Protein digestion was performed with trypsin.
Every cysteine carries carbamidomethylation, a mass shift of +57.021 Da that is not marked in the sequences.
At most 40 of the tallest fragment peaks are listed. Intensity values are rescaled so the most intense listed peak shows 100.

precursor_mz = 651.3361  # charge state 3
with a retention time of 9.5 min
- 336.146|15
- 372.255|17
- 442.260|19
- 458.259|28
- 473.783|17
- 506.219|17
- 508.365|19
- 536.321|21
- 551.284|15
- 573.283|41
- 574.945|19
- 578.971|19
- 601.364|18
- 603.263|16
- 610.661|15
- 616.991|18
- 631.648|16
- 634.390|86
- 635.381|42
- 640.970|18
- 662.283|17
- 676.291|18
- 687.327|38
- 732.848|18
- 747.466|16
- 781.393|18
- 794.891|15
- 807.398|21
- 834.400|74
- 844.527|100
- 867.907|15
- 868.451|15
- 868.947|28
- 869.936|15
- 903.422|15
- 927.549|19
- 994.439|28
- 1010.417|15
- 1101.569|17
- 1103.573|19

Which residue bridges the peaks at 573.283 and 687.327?
It works out to 114.044, which fits asparagine (N) (residue mass 114.043).

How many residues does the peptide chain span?
The peptide is 16 residues long.

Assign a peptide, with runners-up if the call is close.
- SKELDNFCNPIVYKPK (very high)

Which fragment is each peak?
372.255 -> y3, 458.259 -> b4, 551.284 -> y9-NH3^2, 573.283 -> b5, 603.263 -> b10^2, 634.390 -> y5, 687.327 -> b6, 747.466 -> y6, 834.400 -> b7, 844.527 -> y7, 868.947 -> y14^2, 994.439 -> b8, 1101.569 -> y9-NH3

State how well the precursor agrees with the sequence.
Compared with the calculated m/z (651.3364), the error amounts to -0.4 ppm.

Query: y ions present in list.
y3, y5, y6, y7 and y14.